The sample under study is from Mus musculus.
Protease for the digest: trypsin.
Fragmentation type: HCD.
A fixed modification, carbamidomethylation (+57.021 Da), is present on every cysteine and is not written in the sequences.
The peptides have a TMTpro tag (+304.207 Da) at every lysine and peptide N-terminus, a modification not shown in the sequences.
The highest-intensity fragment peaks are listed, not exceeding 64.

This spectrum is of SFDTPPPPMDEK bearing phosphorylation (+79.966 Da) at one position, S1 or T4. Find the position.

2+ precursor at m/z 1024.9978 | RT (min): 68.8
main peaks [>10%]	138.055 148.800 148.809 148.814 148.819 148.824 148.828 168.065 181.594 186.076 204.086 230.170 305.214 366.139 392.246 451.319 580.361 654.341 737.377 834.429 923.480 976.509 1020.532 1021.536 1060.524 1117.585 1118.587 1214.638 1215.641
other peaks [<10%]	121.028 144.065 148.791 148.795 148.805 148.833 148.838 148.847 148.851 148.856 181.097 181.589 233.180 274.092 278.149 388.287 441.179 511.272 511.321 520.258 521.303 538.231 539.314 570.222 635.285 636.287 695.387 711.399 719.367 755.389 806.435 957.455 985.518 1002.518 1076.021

b1 at 392.246, b2 at 539.314 and b3 at 654.341 can be explained by T4 but not by S1. The peptide is SFDT[+79.9663]PPPPMDEK; the site is T4.

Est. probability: 0.99
Assignments: 305.21 = cleaved tag, 392.25 = b1, 441.18 = internal PPMD, 451.32 = y1, 511.32 = a2, 520.26 = internal PPPPM, 521.30 = b2-H2O, 538.23 = internal PPPMD, 539.31 = b2, 570.22 = internal PPMDE, 580.36 = y2, 635.29 = internal PPPPMD, 654.34 = b3, 695.39 = y3, 737.38 = b4-H3PO4, 834.43 = b5-H3PO4, 923.48 = y5, 1002.52 = y6-H2O, 1020.53 = y6, 1021.54 = y6 iso1, 1117.59 = y7, 1214.64 = y8, 1215.64 = y8 iso1